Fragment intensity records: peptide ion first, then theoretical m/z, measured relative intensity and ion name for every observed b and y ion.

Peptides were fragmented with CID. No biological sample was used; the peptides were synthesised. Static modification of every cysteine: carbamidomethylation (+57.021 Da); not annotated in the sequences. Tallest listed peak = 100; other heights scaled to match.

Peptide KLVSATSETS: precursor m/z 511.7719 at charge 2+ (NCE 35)
207.098 19 y2+
242.186 4 b2+
336.140 4 y3+
341.255 30 b3+
408.727 6 b8++
423.172 21 y4+
428.287 9 b4+
459.251 100 b9++
499.324 25 b5+
524.220 13 y5+
595.257 6 y6+
600.372 30 b6+
682.289 36 y7+
687.404 8 b7+
781.357 8 y8+
816.446 53 b8+
917.494 43 b9+

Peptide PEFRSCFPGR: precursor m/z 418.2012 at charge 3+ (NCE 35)
165.100 1 y3++
175.119 2 y1+
227.103 8 b2+
265.640 1 b4++
309.156 1 b5++
329.193 16 y3+
389.171 6 b6++
440.216 3 y7++
462.705 5 b7++
476.262 3 y4+
513.751 79 y8++
539.742 2 b9++
578.272 100 y9++
777.335 1 b6+

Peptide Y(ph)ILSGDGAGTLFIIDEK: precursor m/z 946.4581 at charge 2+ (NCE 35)
276.155 2 y2+
357.121 18 b2+
391.182 28 y3+
470.205 24 b3+
489.779 8 y8++
504.266 37 y4+
518.290 29 y9++
557.237 31 b4+
582.319 10 y11++
614.259 9 b5+
617.350 49 y5+
639.832 5 y12++
668.343 10 y13++
711.859 9 y14++
729.286 25 b6+
764.419 65 y6+
768.401 76 y15++
786.307 31 b7+
824.943 16 y16++
857.344 39 b8+
877.503 45 y7+
914.366 100 b9+
978.551 17 y8+
1015.413 10 b10+
1035.572 59 y9+
1106.609 22 y10+
1128.497 33 b11+
1163.631 55 y11+
1275.566 38 b12+
1278.658 11 y12+
1335.679 37 y13+
1388.650 41 b13+
1422.711 49 y14+
1501.734 27 b14+
1535.795 18 y15+
1616.761 15 b15+
1648.879 13 y16+
1745.803 4 b16+

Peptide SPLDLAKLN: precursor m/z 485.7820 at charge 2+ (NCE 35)
185.092 23 b2+
246.145 10 y2+
298.176 26 b3+
363.213 4 b7++
374.240 24 y3+
393.740 24 y7++
413.203 41 b4+
419.755 6 b8++
442.266 46 y8++
445.277 65 y4+
526.287 34 b5+
558.361 62 y5+
597.324 21 b6+
673.388 100 y6+
725.419 20 b7+
786.472 48 y7+
838.503 32 b8+

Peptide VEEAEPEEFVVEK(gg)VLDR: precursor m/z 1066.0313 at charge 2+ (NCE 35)
358.161 3 b3+
403.230 6 y3+
429.198 4 b4+
502.298 9 y4+
558.241 9 b5+
655.293 1 b6+
744.436 15 y5+
784.336 2 b7+
787.415 42 y12++
851.936 3 y13++
873.479 26 y6+
887.455 8 y14++
913.379 5 b8+
951.976 5 y15++
972.547 32 y7+
1016.497 2 y16++
1071.616 10 y8+
1159.515 7 b10+
1218.684 19 y9+
1258.584 5 b11+
1347.727 9 y10+
1387.626 3 b12+
1476.769 3 y11+
1573.822 100 y12+
1629.764 3 b13+
1702.865 5 y13+
1728.833 3 b14+
1773.902 1 y14+
1841.917 2 b15+
1956.944 3 b16+

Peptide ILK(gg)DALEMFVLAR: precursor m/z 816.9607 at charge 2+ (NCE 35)
246.156 4 y2+
359.240 17 y3+
384.734 2 b6++
458.309 14 y4+
469.313 31 b3+
489.776 1 y8++
584.340 9 b4+
588.310 2 b9++
605.377 23 y5+
637.844 2 b10++
655.377 13 b5+
694.386 4 b11++
703.877 100 y11++
736.417 28 y6+
760.419 36 y12++
768.461 19 b6+
865.460 33 y7+
897.504 14 b7+
978.544 27 y8+
1028.544 11 b8+
1049.581 26 y9+
1164.608 56 y10+
1175.613 11 b9+
1274.681 18 b10+
1387.765 10 b11+
1406.746 7 y11+
1458.802 6 b12+